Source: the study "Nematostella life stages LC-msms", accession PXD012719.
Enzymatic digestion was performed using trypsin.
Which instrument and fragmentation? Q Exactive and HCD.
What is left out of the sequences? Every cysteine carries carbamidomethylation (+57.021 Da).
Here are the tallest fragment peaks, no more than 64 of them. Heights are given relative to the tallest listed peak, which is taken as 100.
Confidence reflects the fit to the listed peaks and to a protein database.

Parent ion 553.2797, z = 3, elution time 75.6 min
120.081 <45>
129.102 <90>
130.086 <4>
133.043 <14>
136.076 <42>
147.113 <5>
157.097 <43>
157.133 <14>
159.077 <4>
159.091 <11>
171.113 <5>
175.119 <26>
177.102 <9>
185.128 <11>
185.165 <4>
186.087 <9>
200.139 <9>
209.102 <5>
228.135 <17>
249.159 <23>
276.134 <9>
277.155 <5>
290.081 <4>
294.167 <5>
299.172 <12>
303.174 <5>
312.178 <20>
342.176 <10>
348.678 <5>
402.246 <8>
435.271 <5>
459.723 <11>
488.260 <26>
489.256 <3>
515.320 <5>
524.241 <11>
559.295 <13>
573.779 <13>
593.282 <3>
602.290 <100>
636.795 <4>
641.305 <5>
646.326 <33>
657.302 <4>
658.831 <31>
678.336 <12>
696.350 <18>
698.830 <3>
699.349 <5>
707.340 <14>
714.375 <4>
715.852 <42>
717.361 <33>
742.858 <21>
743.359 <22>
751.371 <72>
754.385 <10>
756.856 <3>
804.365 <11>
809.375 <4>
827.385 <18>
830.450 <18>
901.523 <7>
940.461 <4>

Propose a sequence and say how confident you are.
[Carbamyl]-LANIGVENTEENRR
Confidence: 85%

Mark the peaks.
129.102 a1; 157.097 b1; 171.113 int. IG; 175.119 y1; 186.087 int. AN; 200.139 a2; 228.135 b2; 299.172 int. ANI; 342.176 b3; 459.723 y7^2+; 524.241 y8^2+; 573.779 y9^2+; 593.282 y10-H2O^2+; 602.290 y10^2+; 658.831 y11^2+; 707.340 y12-NH3^2+; 715.852 y12^2+; 742.858 y13-NH3^2+; 743.359 y13-NH3^2+ iso1; 751.371 y13^2+

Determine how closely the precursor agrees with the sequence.
The mass error is -0.4 ppm, as the calculated m/z is 553.2799.

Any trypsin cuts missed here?
The enzyme failed to cut after R13, giving a count of 1.